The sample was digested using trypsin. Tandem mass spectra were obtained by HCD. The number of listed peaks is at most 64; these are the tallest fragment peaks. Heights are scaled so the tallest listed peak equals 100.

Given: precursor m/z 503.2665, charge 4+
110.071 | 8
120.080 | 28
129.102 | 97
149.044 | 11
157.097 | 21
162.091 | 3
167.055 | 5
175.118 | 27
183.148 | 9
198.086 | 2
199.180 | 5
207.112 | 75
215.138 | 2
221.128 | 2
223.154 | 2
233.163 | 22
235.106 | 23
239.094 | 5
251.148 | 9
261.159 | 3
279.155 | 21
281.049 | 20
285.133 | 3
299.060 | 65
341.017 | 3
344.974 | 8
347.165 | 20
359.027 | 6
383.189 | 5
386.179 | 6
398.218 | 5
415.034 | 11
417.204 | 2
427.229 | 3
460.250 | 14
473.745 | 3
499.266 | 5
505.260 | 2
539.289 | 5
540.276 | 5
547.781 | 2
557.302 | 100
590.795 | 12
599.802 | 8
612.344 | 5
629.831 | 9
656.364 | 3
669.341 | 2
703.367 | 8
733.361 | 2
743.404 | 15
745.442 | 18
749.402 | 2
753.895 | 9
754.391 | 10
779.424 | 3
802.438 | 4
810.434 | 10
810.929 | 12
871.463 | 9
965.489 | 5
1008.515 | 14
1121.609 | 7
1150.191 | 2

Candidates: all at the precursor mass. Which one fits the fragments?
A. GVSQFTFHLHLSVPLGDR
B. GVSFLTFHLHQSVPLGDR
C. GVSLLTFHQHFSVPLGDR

B; GVSFLTFHLHQSVPLGDR. Matched b and y ions stand at 8 for A, 15 for B and 8 for C.

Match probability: 99%
Peak identities: y1 (175.118) | y3 (347.165) | y4 (460.250) | y5 (557.302) | y5++ (279.155) | y6 (656.364) | y7 (743.404) | y8 (871.463) | y9 (1008.515) | y10 (1121.609) | y11++ (629.831) | y12++ (703.367) | y13++ (753.895) | y14++ (810.434) | b2 (157.097) | y5-H2O (539.289) | y5-NH3 (540.276) | y8-H2O++ (427.229) | a2 (129.102) | internal-SF-CO (207.112) | internal-LT (215.138) | internal-HL-CO (223.154) | internal-FL-CO (233.163) | internal-SF (235.106) | internal-HL (251.148) | internal-FL (261.159) | internal-FH (285.133) | internal-PLGD (383.189) | internal-TFH (386.179) | internal-FHL (398.218) | internal-LTFH (499.266) | imm. H (110.071) | imm. F (120.080) | y13++ M+1 (754.391) | y14++ M+1 (810.929)